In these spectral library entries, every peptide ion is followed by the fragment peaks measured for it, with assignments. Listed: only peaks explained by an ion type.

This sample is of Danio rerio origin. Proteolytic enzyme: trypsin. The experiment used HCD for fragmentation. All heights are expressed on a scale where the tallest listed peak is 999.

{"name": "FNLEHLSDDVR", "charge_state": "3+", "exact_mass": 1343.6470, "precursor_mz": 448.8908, "moz": [175.119, 245.093, 262.120, 274.188, 380.194, 389.216, 421.213, 476.729, 485.734, 494.237, 504.244, 590.785, 591.275, 599.298, 704.360, 841.418, 952.449, 970.457], "relInt": [155, 93, 77, 999, 123, 127, 272, 65, 69, 48, 65, 83, 495, 79, 444, 218, 42, 123], "annotation": ["y1", "b2-NH3", "b2", "y2", "internal LEH", "y3", "b7^2+", "y8-H2O^2+", "y8^2+", "internal NLEH", "b4", "y10-NH3^2+", "y5", "y10^2+", "y6", "b7", "y8-H2O", "y8"]}
Match probability: 99%

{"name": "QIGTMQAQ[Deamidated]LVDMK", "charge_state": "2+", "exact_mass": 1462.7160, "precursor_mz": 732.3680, "moz": [159.077, 200.104, 201.088, 214.156, 224.140, 225.124, 242.150, 260.107, 278.154, 281.162, 282.145, 299.172, 314.172, 328.187, 329.146, 382.209, 383.193, 393.181, 442.232, 492.249, 513.250, 514.233, 605.334, 641.308, 642.295, 712.346, 713.331, 716.369, 723.362, 734.377, 805.415, 841.389, 915.464, 916.448, 933.473, 954.473, 1053.545, 1064.515, 1165.564, 1168.570, 1204.574, 1222.583], "relInt": [71, 41, 36, 999, 105, 128, 176, 98, 595, 45, 61, 51, 51, 75, 56, 62, 380, 378, 48, 229, 51, 82, 246, 63, 40, 55, 133, 43, 364, 183, 490, 167, 95, 245, 297, 128, 63, 300, 82, 273, 66, 659], "annotation": ["internal GT", "internal QA", "internal AQ[Deamidated]", "a2", "b2-H2O", "b2-NH3", "b2", "internal MQ", "y2", "b3-H2O", "b3-NH3", "b3", "internal AQ[Deamidated]L", "internal LVD", "internal QAQ[Deamidated]", "b4-H2O", "b4-NH3", "y3", "internal QAQ[Deamidated]L", "y4", "b5-H2O", "b5-NH3", "y5", "b6-H2O", "b6-NH3", "b7-H2O", "b7-NH3", "y6-H2O", "parent-H2O^2+", "y6", "y7", "b8-H2O", "y8-H2O", "y8-NH3", "y8", "b9-H2O", "b10-H2O", "y9", "y10", "b11-H2O", "y11-H2O", "y11"]}
Match probability: 99%

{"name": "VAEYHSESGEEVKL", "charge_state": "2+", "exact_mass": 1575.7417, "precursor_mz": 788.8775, "moz": [171.113, 201.087, 225.099, 228.171, 243.171, 260.197, 300.156, 301.130, 359.266, 403.147, 430.173, 488.310, 545.229, 548.768, 557.774, 572.284, 600.279, 609.750, 639.306, 669.299, 687.311, 694.822, 703.827, 739.344, 761.406, 779.876, 798.342, 816.354, 885.377, 890.448, 903.387, 942.390, 959.474, 960.401, 977.481, 1061.458, 1071.440, 1089.451, 1114.540, 1190.501, 1200.482, 1218.493, 1277.604, 1289.568, 1299.551, 1317.562, 1406.646], "relInt": [294, 39, 37, 171, 125, 731, 264, 77, 139, 50, 46, 34, 46, 42, 152, 193, 271, 51, 97, 38, 140, 47, 46, 109, 71, 63, 72, 168, 46, 80, 119, 34, 37, 85, 319, 44, 35, 382, 275, 101, 139, 999, 87, 123, 77, 460, 45], "annotation": ["b2", "internal AE", "internal HS", "internal VK", "y2-NH3", "y2", "b3", "internal YH", "y3", "internal ESGE", "internal EYH", "y4", "b10^2+", "y10-H2O^2+", "y10^2+", "a5", "b5", "b11^2+", "y11^2+", "b6-H2O", "b6", "y12-H2O^2+", "y12^2+", "y13^2+", "y7", "parent-H2O^2+", "b7-H2O", "b7", "b8-H2O", "y8", "b8", "b9-H2O", "y9-H2O", "b9", "y9", "a10", "b10-H2O", "b10", "y10", "a11", "b11-H2O", "b11", "y11", "a12", "b12-H2O", "b12", "y12"]}
Match probability: 99%